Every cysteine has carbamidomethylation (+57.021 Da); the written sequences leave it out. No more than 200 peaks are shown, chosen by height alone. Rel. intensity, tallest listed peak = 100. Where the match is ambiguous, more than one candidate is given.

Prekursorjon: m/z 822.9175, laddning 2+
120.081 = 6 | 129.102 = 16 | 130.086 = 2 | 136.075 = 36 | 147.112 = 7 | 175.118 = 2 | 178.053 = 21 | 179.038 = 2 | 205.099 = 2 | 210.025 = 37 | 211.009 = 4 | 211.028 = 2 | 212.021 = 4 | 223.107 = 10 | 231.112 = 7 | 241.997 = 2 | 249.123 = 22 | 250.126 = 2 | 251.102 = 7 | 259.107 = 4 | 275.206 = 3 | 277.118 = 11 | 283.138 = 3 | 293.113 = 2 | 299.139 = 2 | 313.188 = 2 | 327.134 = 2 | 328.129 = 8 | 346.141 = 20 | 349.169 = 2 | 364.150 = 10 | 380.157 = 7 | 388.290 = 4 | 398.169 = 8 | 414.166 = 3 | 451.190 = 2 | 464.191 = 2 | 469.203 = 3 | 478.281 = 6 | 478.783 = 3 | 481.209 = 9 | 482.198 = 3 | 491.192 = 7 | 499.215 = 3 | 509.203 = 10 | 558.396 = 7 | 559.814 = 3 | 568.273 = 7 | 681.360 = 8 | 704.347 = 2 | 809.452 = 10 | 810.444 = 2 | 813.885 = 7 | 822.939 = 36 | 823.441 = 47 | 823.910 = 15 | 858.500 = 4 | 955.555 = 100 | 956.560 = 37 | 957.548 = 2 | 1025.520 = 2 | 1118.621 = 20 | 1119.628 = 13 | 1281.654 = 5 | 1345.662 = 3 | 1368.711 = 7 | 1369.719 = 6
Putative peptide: EFSYYPGQDAVLKK [99%]
PTMs: none; Intensity explained: 62%; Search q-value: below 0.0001; Source protein: UDP-glucuronosyltransferase (Ugt49B1, Q9W2J4); Location: 222-235; Taxon: Drosophila melanogaster; Order taken from the database: E1-F2, G7-D9, A10-V11
Peak labels: 147.112: y1+ | 275.206: y2+ | 388.290: y3+ | 558.396: y5+ | 858.500: y8+ | 955.555: y9+ | 478.281: y9++ | 1118.621: y10+ | 559.814: y10++ | 1368.711: y12+ | 277.118: b2+ | 364.150: b3+ | 129.102: y1-H2O+ | 130.086: y1-NH3+ | 259.107: b2-H2O+ | 346.141: b3-H2O+ | 509.203: b4-H2O+ | 249.123: a2+ | 223.107: internal SY-CO | 251.102: internal SY | 283.138: internal PGQ | 299.139: internal YY-CO | 327.134: internal YY | 380.157: internal FSY-H2O | 398.169: internal FSY | 414.166: internal SYY | 469.203: internal PGQDA | 481.209: internal YYPG | 568.273: internal PGQDAV | 120.081: imm(F) | 136.075: imm(Y) | 250.126: a2+ isotope | 478.783: y9++ isotope | 956.560: y9+ isotope | 1119.628: y10+ isotope | 1369.719: y12+ isotope

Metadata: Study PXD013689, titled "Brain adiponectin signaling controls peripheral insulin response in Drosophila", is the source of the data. Origin (species): Drosophila melanogaster. The sample: material: whole larvae lysate; extract: anti-Myc immunoprecipitation. The proteins were cleaved with trypsin. Instrument | Q Exactive.